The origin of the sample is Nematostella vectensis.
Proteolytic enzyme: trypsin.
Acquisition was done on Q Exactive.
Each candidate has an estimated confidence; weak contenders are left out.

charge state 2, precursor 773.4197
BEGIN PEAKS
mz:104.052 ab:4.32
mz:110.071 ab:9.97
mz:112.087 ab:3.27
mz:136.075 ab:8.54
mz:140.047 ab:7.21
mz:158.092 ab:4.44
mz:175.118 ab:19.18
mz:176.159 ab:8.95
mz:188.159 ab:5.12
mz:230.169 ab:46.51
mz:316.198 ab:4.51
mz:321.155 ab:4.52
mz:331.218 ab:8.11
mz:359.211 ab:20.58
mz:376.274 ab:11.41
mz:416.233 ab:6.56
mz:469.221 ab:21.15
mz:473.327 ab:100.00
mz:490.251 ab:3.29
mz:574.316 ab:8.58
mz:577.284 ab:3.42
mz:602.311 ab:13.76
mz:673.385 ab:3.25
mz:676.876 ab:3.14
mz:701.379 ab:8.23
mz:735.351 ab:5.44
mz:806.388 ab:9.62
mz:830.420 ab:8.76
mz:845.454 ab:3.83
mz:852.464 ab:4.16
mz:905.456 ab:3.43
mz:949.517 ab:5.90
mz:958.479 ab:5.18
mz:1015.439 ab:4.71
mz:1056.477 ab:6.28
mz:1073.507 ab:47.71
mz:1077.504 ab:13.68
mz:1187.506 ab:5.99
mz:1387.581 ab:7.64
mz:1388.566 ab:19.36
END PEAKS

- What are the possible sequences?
  [+229.1629]-EGWVEQDPK[+229.1629]
Conf.: 0.99
Other candidates: none close

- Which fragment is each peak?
  473.327 y2, 1073.507 b7, 230.169 tag ion, 359.211 b1, 602.311 b3, 376.274 y1, 830.420 b5, 574.316 a3, 701.379 b4, 331.218 a1, 416.233 b2, 1056.477 b7-NH3, 958.479 b6, 845.454 y5, 673.385 a4

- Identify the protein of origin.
  Probable glycerol kinase (NEMVEDRAFT_v1g213886, A7SKX9), residues 48 to 56; the same sequence is also encoded elsewhere (other genes: 1).